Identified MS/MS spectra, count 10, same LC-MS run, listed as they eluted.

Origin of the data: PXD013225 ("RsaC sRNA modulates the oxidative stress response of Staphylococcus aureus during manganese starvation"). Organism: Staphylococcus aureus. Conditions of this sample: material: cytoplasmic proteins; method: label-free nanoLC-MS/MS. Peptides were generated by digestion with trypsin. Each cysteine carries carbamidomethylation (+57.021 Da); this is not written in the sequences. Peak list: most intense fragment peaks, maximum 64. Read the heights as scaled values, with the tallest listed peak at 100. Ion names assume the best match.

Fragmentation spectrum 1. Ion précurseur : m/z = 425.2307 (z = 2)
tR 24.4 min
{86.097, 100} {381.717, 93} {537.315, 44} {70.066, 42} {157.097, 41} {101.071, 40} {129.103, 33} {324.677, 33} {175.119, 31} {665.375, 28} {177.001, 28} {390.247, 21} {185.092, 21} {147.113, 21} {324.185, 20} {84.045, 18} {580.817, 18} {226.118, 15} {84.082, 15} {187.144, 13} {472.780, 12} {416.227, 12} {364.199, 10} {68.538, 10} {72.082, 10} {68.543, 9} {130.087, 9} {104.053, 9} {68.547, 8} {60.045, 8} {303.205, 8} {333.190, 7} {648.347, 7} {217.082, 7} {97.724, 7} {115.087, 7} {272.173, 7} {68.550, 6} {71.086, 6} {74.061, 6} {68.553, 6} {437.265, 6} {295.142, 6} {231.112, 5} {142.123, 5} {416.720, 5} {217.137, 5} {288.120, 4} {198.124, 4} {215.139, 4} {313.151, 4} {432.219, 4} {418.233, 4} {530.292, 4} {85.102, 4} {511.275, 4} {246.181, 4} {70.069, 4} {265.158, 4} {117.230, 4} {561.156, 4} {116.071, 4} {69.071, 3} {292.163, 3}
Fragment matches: y1+ 175.119 | y3+ 390.247 | y4+ 537.315 | y5+ 665.375 | y5++ 333.190 | y6++ 381.717 | b2+ 185.092 | b3+ 313.151 | y5-NH3+ 648.347 | y5-H2O++ 324.185 | y5-NH3++ 324.677 | b3-H2O+ 295.142 | a1+ 60.045 | a2+ 157.097 | precursor-H2O++ 416.227 | precursor-NH3++ 416.720 | int. PQ-CO 198.124 | int. PQ 226.118 | P immonium 70.066 | Q-NH3 immonium 84.045 | K-NH3 immonium 84.082 | Q immonium 101.071
Potential peptides:
  SPQFSKR | 0.99
Formula: C37H60N12O11
Protein match: Small ribosomal subunit protein uS9 (rpsI, P66645)
Location: 124-130

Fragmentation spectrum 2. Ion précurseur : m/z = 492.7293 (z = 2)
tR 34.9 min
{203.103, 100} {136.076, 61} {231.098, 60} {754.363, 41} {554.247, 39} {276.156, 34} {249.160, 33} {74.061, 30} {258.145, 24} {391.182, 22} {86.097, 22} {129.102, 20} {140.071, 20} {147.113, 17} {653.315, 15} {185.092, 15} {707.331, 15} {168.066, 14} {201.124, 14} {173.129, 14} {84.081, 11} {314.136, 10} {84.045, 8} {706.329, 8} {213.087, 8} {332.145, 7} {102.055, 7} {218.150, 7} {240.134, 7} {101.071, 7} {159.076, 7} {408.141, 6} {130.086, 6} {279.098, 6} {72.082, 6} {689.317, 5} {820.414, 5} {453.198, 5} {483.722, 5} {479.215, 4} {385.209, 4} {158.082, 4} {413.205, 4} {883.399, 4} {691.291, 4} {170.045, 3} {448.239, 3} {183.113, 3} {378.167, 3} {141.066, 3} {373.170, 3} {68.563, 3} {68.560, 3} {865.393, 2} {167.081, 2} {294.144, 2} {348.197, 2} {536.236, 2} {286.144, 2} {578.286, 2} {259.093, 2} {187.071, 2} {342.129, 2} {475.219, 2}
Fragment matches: y1+ 147.113 | y2+ 276.156 | y3+ 391.182 | y4+ 554.247 | y5+ 653.315 | y6+ 754.363 | y7+ 883.399 | b2+ 231.098 | b3+ 332.145 | y1-H2O+ 129.102 | y1-NH3+ 130.086 | y2-H2O+ 258.145 | y3-H2O+ 373.170 | y4-H2O+ 536.236 | y7-H2O+ 865.393 | b2-H2O+ 213.087 | b3-H2O+ 314.136 | b4-H2O+ 413.205 | b6-H2O+ 691.291 | a1+ 74.061 | a2+ 203.103 | precursor-H2O++ 483.722 | int. TV-CO 173.129 | int. TV-H2O 183.113 | int. TV 201.124 | int. YD 279.098 | int. VYD 378.167 | int. YDE 408.141 | int. TVYD 479.215 | V immonium 72.082 | E-H2O immonium 84.045 | K-NH3 immonium 84.081 | E immonium 102.055 | Y immonium 136.076
Potential peptides:
  TETVYDEK | 0.99
Formula: C42H65N9O18
Protein match: Uncharacterized leukocidin-like protein 2 (SAV2005, Q931I5)
Location: 77-84

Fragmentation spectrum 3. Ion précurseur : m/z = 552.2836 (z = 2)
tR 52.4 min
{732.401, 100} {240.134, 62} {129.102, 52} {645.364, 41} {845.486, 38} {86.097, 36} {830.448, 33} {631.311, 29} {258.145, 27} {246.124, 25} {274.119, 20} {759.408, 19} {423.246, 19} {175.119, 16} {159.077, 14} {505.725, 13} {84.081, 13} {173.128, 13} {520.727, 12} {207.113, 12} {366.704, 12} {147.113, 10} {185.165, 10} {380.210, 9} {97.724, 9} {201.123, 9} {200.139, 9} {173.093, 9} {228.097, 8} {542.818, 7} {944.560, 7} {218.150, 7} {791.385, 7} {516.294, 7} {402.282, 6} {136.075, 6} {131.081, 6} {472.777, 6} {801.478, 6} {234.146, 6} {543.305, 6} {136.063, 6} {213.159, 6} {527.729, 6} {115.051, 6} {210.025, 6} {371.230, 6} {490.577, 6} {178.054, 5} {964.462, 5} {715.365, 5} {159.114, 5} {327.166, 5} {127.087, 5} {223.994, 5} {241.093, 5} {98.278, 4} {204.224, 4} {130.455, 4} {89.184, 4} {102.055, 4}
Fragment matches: y1+ 175.119 | y5+ 631.311 | y6+ 759.408 | y6++ 380.210 | y7+ 830.448 | b2+ 274.119 | a2+ 246.124 | K-NH3 immonium 84.081 | E immonium 102.055
Potential peptides:
  SWAKENNVR | 0.98
Formula: C47H74N16O15
Protein match: Formate--tetrahydrofolate ligase (fhs, Q99TD2)
Location: 394-402

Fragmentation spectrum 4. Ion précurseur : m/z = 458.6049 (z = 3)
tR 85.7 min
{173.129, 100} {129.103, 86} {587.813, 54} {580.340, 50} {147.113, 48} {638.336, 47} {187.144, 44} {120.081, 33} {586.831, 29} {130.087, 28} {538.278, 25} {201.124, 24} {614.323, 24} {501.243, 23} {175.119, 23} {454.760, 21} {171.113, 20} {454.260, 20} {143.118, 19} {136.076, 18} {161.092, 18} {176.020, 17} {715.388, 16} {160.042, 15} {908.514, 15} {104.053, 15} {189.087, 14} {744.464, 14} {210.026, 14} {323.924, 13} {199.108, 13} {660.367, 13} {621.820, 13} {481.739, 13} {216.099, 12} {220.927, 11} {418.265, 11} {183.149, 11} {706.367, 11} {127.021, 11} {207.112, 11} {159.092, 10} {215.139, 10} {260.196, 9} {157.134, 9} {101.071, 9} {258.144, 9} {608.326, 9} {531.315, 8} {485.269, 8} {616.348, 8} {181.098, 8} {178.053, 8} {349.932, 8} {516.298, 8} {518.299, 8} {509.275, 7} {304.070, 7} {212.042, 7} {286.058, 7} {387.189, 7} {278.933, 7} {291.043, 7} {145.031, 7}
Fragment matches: y1+ 147.113 | y2+ 260.196 | y4+ 418.265 | y9++ 516.298 | y10++ 580.340 | b2+ 215.139 | y1-H2O+ 129.103 | y1-NH3+ 130.087 | y4-NH3++ 201.124 | b4-H2O+ 454.260 | a2+ 187.144 | int. KEVQ 485.269 | Q immonium 101.071
Potential peptides:
  TIKEVQKETGIK | 0.90
Formula: C60H108N16O20
Protein match: Glutamate--tRNA ligase (gltX, P67021)
Location: 432-443

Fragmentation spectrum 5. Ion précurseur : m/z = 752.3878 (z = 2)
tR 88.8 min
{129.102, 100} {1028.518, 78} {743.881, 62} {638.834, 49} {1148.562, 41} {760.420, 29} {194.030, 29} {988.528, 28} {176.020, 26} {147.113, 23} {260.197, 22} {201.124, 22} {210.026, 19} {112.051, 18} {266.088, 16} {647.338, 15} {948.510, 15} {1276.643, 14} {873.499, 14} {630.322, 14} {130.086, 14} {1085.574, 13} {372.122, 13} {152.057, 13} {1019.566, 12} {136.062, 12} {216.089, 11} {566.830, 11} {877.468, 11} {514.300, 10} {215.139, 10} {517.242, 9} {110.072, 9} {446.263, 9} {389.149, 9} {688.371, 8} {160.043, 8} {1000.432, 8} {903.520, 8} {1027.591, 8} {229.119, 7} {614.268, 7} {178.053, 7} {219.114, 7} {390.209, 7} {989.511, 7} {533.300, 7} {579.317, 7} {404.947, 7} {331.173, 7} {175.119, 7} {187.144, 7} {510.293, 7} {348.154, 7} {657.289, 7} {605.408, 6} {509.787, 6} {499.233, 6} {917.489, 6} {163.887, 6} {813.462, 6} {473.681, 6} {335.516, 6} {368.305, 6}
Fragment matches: y1+ 147.113 | y2+ 260.197 | y8+ 877.468 | y9+ 948.510 | y10+ 1085.574 | b2+ 219.114 | b3+ 348.154 | b10+ 1000.432 | y1-H2O+ 129.102 | y1-NH3+ 130.086 | b12-NH3++ 614.268 | precursor-NH3++ 743.881 | H immonium 110.072
Potential peptides:
  AFEAHASQTGPFLK | 0.90
Formula: C69H102N18O20
Apparently also in the isolation window: EVKCDILNSGELK, charge 2, m/z 752.89; its peaks: b2+ 229.119 | y4+ 446.263 | b4+ 517.242 | y6+ 647.338 | y7+ 760.420 | y8+ 873.499 | y9+ 988.528 | y10+ 1148.562

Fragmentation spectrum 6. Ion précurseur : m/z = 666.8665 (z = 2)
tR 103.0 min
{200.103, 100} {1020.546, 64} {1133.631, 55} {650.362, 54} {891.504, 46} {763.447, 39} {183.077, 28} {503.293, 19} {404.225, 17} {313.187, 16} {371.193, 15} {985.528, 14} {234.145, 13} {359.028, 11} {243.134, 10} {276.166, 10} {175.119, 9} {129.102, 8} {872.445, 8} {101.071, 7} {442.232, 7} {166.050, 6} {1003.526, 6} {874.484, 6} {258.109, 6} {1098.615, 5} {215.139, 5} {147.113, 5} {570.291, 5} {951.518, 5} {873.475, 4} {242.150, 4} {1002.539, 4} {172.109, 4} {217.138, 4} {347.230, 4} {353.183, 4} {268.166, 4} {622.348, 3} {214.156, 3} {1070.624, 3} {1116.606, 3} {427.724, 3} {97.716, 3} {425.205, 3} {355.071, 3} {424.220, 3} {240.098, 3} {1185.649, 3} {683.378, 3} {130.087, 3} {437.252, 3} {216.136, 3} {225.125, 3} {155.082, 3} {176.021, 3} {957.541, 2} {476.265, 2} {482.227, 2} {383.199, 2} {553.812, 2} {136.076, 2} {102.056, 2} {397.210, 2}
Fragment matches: y1+ 175.119 | y2+ 276.166 | y3+ 404.225 | y4+ 503.293 | y5+ 650.362 | y6+ 763.447 | y7+ 891.504 | y8+ 1020.546 | y9+ 1133.631 | b2+ 200.103 | b3+ 313.187 | b4+ 442.232 | b5+ 570.291 | b6+ 683.378 | y7-NH3+ 874.484 | y7-H2O++ 437.252 | y8-H2O+ 1002.539 | y8-NH3+ 1003.526 | y9-NH3+ 1116.606 | y10-H2O++ 622.348 | b2-NH3+ 183.077 | b4-H2O+ 424.220 | b4-NH3+ 425.205 | a2+ 172.109 | int. QI-CO 214.156 | int. IE-CO 215.139 | int. IE-H2O 225.125 | int. EQ-H2O 240.098 | int. QI 242.150 | int. IE 243.134 | int. EQ 258.109 | int. QIE-H2O 353.183 | int. QIE 371.193 | Q immonium 101.071 | E immonium 102.056
Potential peptides:
  AQIEQIFVQTR | 0.99
Formula: C59H97N17O18
Protein match: L-lactate dehydrogenase 1 (ldh1, P65255)
Location: 209-219

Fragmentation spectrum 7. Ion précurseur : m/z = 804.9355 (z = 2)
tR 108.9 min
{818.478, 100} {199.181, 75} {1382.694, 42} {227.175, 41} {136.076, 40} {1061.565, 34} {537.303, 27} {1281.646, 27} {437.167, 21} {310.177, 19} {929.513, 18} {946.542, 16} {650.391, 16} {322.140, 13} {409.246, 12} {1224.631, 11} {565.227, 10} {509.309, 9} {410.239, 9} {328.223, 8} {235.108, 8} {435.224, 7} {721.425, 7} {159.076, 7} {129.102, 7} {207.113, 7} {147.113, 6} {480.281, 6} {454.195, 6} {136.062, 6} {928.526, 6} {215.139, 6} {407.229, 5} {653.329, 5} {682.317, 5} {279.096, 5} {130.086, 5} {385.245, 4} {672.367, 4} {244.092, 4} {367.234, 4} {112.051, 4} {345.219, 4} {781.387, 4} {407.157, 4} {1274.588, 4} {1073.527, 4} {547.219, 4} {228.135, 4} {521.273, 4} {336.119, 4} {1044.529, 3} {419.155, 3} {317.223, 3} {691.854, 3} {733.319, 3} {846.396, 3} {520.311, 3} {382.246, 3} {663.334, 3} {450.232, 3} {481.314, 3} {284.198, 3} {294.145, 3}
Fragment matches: y1+ 147.113 | y2+ 310.177 | y3+ 409.246 | y4+ 480.281 | y5+ 537.303 | y6+ 650.391 | y7+ 721.425 | y8+ 818.478 | y9+ 946.542 | y10+ 1061.565 | y11+ 1224.631 | y12+ 1281.646 | y13+ 1382.694 | y13++ 691.854 | b2+ 227.175 | b3+ 328.223 | b4+ 385.245 | b6+ 663.334 | y1-H2O+ 129.102 | y1-NH3+ 130.086 | y9-NH3+ 929.513 | y10-NH3+ 1044.529 | b4-H2O+ 367.234 | a2+ 199.181 | int. TG 159.076 | int. IT 215.139 | int. GAV 228.135 | int. DQ 244.092 | int. YD 279.096 | int. TGY 322.140 | int. GYD 336.119 | int. YDQ 407.157 | int. QPAL 410.239 | int. ITGY 435.224 | int. TGYD 437.167 | int. PALGAV 509.309 | Y immonium 136.076
Potential peptides:
  LITGYDQPALGAVYK | 0.99
Formula: C75H117N17O22

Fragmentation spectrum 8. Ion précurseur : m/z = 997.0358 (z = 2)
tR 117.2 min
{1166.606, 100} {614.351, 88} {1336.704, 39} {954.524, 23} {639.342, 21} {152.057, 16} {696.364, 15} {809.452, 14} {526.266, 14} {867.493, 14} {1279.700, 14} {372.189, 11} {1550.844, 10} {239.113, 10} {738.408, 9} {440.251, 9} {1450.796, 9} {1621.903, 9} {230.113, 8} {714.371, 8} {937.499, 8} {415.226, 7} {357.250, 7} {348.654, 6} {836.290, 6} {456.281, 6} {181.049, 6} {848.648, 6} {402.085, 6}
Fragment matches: y6+ 614.351 | y9+ 867.493 | y10+ 954.524 | y12+ 1166.606 | y13+ 1279.700 | y14+ 1336.704 | y16+ 1550.844 | y17+ 1621.903 | b5+ 372.189 | b9+ 714.371 | y10-NH3+ 937.499 | b7-H2O+ 526.266 | b8-H2O+ 639.342 | b9-H2O+ 696.364 | b10-H2O+ 809.452
Potential peptides:
  AGSGVATLGLPDSPGVPEGIAK | 0.90
Formula: C87H145N23O30

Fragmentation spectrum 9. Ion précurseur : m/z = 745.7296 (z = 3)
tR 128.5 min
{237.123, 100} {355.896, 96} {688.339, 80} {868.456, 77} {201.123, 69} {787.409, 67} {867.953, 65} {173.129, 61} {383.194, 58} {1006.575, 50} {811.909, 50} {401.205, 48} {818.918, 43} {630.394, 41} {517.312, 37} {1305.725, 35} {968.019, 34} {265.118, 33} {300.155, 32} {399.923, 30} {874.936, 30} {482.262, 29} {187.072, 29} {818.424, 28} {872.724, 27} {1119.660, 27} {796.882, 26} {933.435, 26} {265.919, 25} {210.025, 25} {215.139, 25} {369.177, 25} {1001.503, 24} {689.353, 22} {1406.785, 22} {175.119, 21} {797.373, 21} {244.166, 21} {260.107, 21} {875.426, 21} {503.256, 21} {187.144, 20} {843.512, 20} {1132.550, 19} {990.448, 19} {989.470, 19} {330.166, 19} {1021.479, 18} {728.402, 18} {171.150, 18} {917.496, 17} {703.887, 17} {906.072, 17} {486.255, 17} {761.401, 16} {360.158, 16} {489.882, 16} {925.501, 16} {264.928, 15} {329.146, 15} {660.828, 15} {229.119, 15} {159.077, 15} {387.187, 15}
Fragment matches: y4+ 517.312 | y5+ 630.394 | y7+ 843.512 | y8+ 1006.575 | y9+ 1119.660 | y11+ 1305.725 | y12+ 1406.785 | y12++ 703.887 | y13++ 761.401 | y14++ 818.424 | y15++ 867.953 | y16++ 917.496 | y17++ 968.019 | b2+ 187.072 | b3+ 300.155 | b4+ 401.205 | b4-H2O+ 383.194 | b5-H2O+ 482.262 | a2+ 159.077 | int. VND 329.146 | int. DIT 330.166 | y14++ 13C 818.918 | y15++ 13C 868.456
Potential peptides:
  ADITVVNDTGELYNVINQKK selected as M+1 | 0.90
Formula: C97H160N26O34

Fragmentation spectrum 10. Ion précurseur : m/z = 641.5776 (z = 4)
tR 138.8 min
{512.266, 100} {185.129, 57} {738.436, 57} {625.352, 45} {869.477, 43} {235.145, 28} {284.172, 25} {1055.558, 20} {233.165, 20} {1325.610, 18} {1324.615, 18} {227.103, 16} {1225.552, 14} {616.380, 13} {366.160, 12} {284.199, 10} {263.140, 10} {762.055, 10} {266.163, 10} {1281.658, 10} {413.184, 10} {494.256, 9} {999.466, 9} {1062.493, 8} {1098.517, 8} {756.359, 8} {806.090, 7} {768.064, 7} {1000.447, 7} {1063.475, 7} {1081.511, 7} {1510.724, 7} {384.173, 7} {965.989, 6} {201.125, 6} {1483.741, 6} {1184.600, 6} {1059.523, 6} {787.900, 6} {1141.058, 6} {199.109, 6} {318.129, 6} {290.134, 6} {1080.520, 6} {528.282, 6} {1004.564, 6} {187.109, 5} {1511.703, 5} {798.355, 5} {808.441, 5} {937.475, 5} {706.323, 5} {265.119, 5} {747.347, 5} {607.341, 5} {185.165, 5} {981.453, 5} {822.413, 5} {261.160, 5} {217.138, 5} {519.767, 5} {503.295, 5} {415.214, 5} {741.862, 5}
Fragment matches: y2+ 284.172 | y3+ 415.214 | y4+ 512.266 | y5+ 625.352 | y6+ 738.436 | y7+ 869.477 | y8+ 1055.558 | y8++ 528.282 | y9+ 1184.600 | y10+ 1281.658 | y12+ 1483.741 | y16++ 937.475 | b2+ 185.129 | b3+ 284.199 | y2-H2O+ 266.163 | y4-H2O+ 494.256 | y8-NH3++ 519.767 | int. TP 199.109 | int. VT 201.125 | int. PE 227.103 | int. VY-CO 235.145 | int. VY 263.140 | int. WM-CO 290.134 | int. WM 318.129 | int. PMH 366.160 | int. PEW 413.184
Potential peptides:
  AIVYENGPHVTTPEWMLLPMHK | 0.99
Formula: C118H179N29O31S2
Protein match: Aerobic glycerol-3-phosphate dehydrogenase (glpD, Q99UH2)
Location: 88-109